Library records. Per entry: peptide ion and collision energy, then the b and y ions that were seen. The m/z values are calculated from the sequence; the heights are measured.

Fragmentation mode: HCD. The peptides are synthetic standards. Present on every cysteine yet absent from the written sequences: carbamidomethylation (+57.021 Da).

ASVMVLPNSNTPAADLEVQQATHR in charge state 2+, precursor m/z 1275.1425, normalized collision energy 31
159.076  0.027 b2
175.119  0.271 y1
258.145  0.418 b3
312.178  0.165 y2
389.185  0.732 b4
413.226  0.177 y3
484.263  0.324 y4
488.254  0.641 b5
601.338  0.137 b6
612.321  0.196 y5
718.368  0.062 y13^2
740.380  0.280 y6
768.892  0.026 y14^2
839.448  0.261 y7
869.429  0.062 y16^2
899.466  0.036 b9
926.451  0.030 y17^2
968.491  0.163 y8
974.977  0.859 y18^2
1031.519  0.214 y19^2
1081.053  0.037 y20^2
1081.575  0.501 y9
1114.556  0.036 b11
1196.602  0.247 y10
1267.639  0.185 y11
1338.676  0.067 y12
1435.729  1.000 y13
1536.776  0.185 y14
1650.819  0.093 y15
1737.851  0.100 y16
1851.894  0.055 y17
1948.947  0.731 y18

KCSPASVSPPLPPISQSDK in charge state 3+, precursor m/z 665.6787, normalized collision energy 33
147.113  0.041 y1
262.140  0.020 y2
289.133  0.007 b2
316.147  0.008 b6^2
349.172  0.025 y3
365.681  0.017 b7^2
376.165  0.032 b3
387.703  0.081 y7^2
409.197  0.050 b8^2
436.230  0.636 y8^2
457.724  0.043 b9^2
477.230  0.010 y4
506.250  0.054 b10^2
541.298  0.030 y10^2
544.255  0.075 b5
562.792  0.007 b11^2
564.262  0.108 y5
589.824  0.632 y11^2
611.318  0.007 b12^2
631.287  0.126 b6
677.346  0.040 y6
730.355  0.118 b7
774.399  0.281 y7
817.387  0.267 b8
871.452  1.000 y8
914.440  0.011 b9
984.536  0.066 y9
1081.589  0.216 y10
1124.577  0.109 b11
1178.642  0.087 y11

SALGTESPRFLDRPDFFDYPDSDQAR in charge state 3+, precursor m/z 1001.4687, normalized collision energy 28
159.076  0.032 b2
175.119  0.090 y1
272.160  0.020 b3
374.215  0.275 y3
559.272  0.017 b6
576.274  0.397 y5
715.873  0.146 b13^2
788.353  0.092 y7
821.913  0.770 b15^2
864.884  0.469 y14^2
895.447  0.034 b16^2
951.417  0.632 y8
968.981  0.026 b17^2
1026.495  1.000 b18^2
1066.444  0.043 y9
1108.026  0.061 b19^2
1214.066  0.304 b21^2
1274.638  0.221 b12
1315.096  0.182 b23^2
1360.580  0.260 y11
1572.660  0.032 y13

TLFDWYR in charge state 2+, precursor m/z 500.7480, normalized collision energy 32
175.119  0.093 y1
215.139  0.194 b2
338.182  0.044 y2
362.207  0.002 b3
524.262  0.438 y3
639.289  0.277 y4
786.357  1.000 y5
899.441  0.045 y6

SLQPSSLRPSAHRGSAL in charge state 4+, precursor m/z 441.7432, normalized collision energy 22
132.102  0.039 y1
201.123  0.164 b2
203.139  0.005 y2
320.680  0.010 y6^2
329.182  0.035 b3
356.198  0.004 y7^2
417.902  0.025 y12^3
426.235  0.007 b4
435.246  0.006 b8^2
446.913  0.072 y13^3
448.241  0.014 y9^2
473.260  0.020 b13^3
479.264  1.000 y14^3
503.294  0.007 y5
513.267  0.008 b5
521.278  0.008 b15^3
521.950  0.025 y15^3
526.291  0.043 y10^2
527.288  0.010 b10^2
582.833  0.054 y11^2
626.349  0.119 y12^2
640.353  0.015 y6
669.865  0.298 y13^2
711.390  0.004 y7
718.392  0.046 y14^2
895.474  0.018 y9

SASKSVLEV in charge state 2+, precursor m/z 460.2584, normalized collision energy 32
118.086  1.000 y1
159.076  0.333 b2
246.108  0.033 b3
247.129  0.082 y2
337.198  0.018 b7^2
360.213  0.027 y3
374.203  0.079 b4
461.235  0.132 b5
560.304  0.452 b6
673.388  0.360 b7
674.408  0.143 y6
761.440  0.193 y7
802.430  0.126 b8
832.477  0.022 y8

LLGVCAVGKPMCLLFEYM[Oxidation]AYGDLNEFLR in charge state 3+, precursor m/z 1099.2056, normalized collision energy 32
175.119  0.312 y1
227.175  0.372 b2
284.197  0.541 b3
288.203  0.144 y2
383.265  0.104 b4
435.271  0.224 y3
543.296  0.092 b5
563.780  0.023 y9^2
564.314  0.122 y4
614.333  0.233 b6
643.825  0.034 b12^2
672.816  0.024 y11^2
678.357  0.253 y5
700.367  0.099 b13^2
713.401  0.246 b7
754.348  0.029 y12^2
756.909  0.029 b14^2
770.423  0.051 b8
791.441  0.549 y6
830.443  0.035 b15^2
892.403  0.026 y14^2
894.964  0.056 b16^2
898.518  0.107 b9
906.468  0.228 y7
963.489  1.000 y8
976.496  0.029 b17^2
1126.553  0.728 y9
1197.590  0.759 y10
1263.597  0.024 y20^2
1286.642  0.073 b12
1292.108  0.038 y21^2
1344.625  0.191 y11
1399.726  0.071 b13
1507.689  0.165 y12
1512.810  0.085 b14
1636.731  0.078 y13
1659.878  0.033 b15
1783.800  0.071 y14
1788.921  0.046 b16

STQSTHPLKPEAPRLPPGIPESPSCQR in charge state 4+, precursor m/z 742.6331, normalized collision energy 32
175.119  0.159 y1
189.087  0.178 b2
303.178  0.029 y2
317.146  0.047 b3
324.150  0.227 y5^2
367.666  0.106 y6^2
404.178  0.018 b4
463.208  0.066 y3
480.714  0.918 y8^2
505.225  0.021 b5
550.240  0.158 y4
614.293  0.160 y11^2
632.343  0.051 b18^3
642.284  0.232 b6
647.293  0.860 y5
662.819  0.024 y12^2
663.339  0.036 y18^3
734.325  1.000 y6
739.337  0.034 b7
765.905  0.025 b14^2
776.083  0.017 y21^3
821.769  0.018 y22^3
822.447  0.050 b15^2
845.938  0.067 y15^2
852.421  0.072 b8
863.368  0.416 y7
870.973  0.023 b16^2
881.457  0.082 y16^2
884.462  0.090 y24^3
927.148  0.066 y25^3
945.978  0.033 y17^2
948.010  0.633 b18^2
960.420  0.680 y8
980.516  0.144 b9
994.505  0.339 y18^2
1004.552  0.478 b19^2
1058.552  0.584 y19^2
1117.600  0.028 b21^2
1163.620  0.196 y21^2
1324.631  0.031 y12

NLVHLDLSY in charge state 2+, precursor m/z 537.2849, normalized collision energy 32
182.081  1.000 y1
228.134  0.101 b2
269.113  0.479 y2
327.203  0.057 b3
346.690  0.030 b6^2
382.197  0.012 y3
464.262  0.193 b4
480.263  0.029 y8^2
577.346  0.162 b5
692.373  0.533 b6
747.367  0.023 y6
805.457  0.308 b7
846.436  0.069 y7
892.489  0.139 b8

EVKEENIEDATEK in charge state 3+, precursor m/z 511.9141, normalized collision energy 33
147.113  0.558 y1
229.118  0.084 b2
276.155  0.182 y2
377.203  0.292 y3
448.240  0.402 y4
563.267  0.850 y5
615.298  0.133 b5
653.312  0.195 y11^2
692.310  1.000 y6
694.315  0.439 b12^2
729.341  0.304 b6
805.394  0.151 y7
842.425  0.110 b7